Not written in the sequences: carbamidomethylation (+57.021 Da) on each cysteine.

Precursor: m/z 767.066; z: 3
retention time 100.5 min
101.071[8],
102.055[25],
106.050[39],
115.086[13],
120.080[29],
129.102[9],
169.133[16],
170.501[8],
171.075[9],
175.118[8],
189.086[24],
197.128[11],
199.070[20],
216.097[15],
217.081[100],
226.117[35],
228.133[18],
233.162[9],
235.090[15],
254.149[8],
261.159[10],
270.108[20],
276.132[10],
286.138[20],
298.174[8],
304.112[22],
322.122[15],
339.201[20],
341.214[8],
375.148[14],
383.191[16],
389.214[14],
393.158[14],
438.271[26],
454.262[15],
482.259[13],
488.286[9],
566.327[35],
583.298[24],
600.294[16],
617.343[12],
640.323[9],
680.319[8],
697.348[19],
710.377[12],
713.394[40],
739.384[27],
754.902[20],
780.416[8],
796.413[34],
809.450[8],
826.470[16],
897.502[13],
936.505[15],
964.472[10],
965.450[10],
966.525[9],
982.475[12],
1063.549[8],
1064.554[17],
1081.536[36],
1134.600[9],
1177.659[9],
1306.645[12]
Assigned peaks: [(106.050, "y1 +S"), (235.090, "y2 +E"), (322.122, "y3 +S"), (393.158, "y4 +A"), (286.138, "b3 +GDL"), (383.191, "b4 +P"), (482.259, "b5 +V"), (583.298, "b6 +T"), (640.323, "b7 +G"), (739.384, "b8 +V"), (982.475, "b10 +EN"), (1081.536, "b11 +V"), (1306.645, "b13 +PQ"), (217.081, "y2-H2O"), (304.112, "y3-H2O"), (375.148, "y4-H2O"), (964.472, "b10-H2O"), (965.450, "b10-NH3"), (1063.549, "b11-H2O"), (454.262, "a5"), (298.174, "internal PVT"), (339.201, "internal PQL"), (341.214, "internal QLV"), (389.214, "internal QFI"), (488.286, "internal LVQF"), (566.327, "internal PQLVQ"), (713.394, "internal PQLVQF"), (101.071, "imm. Q"), (102.055, "imm. E"), (120.080, "imm. F")]
Match: GDLPVTGVENVPQLVQFIASES, probability 99%
Modifications: none | Formula: C102H163N25O35 | Theoretical neutral mass: 2298.1743 Da | Matched intensity: 56% | Bond coverage: 13 of 21 | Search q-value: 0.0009 | Observed mass: 2298.176 Da

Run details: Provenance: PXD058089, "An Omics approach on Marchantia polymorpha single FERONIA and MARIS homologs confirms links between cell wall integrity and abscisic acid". This one is from Marchantia polymorpha. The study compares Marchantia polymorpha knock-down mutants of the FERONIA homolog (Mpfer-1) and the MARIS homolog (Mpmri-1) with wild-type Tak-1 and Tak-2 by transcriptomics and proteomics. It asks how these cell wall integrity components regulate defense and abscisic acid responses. Recorded for this sample: run type: fraction series; material: thallus with rhizoids; pooled conditions: Tak-1, Tak-2, Mpfer-1, Mpmri-1; extract: strong cation exchange fractionation; fraction: SCX fraction 5. Proteolysis: trypsin. The mass spectrometer used was Q Exactive Plus, with HCD as the fragmentation method.